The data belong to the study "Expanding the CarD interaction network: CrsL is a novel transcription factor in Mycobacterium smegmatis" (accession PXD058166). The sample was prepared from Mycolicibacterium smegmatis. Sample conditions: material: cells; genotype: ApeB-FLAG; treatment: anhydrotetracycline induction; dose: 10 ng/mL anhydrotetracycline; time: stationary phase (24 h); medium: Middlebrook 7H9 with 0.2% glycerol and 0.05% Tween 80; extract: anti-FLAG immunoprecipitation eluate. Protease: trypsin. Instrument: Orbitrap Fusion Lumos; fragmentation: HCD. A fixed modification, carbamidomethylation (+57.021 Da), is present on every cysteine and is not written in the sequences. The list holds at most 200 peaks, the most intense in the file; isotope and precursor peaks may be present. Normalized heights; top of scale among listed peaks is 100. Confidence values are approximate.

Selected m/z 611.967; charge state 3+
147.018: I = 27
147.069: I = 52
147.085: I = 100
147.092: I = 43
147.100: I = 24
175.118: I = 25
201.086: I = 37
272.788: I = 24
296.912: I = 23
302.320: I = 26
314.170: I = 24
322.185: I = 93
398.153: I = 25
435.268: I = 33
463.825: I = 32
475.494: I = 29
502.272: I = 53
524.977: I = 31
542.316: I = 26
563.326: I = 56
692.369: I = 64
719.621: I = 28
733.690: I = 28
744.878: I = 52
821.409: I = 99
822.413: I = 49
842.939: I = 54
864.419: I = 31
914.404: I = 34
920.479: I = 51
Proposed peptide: AEIAGEVDEVEEQLFR 99%
Modified residues: none
Formula: C79H124N20O30
Monoisotopic mass: 1832.8792 Da
Intensity explained: 44%
Protein: ATP synthase subunit b-delta (atpFH, A0R203)
Residues: 283-298
Observed mass: 1832.879 Da
Fragment ions:
y1 175.118
y2 322.185
y3 435.268
y4 563.326
y5 692.369
y6 821.409
y7 920.479
b2 201.086
b3 314.170
b9 914.404
y6 13C 822.413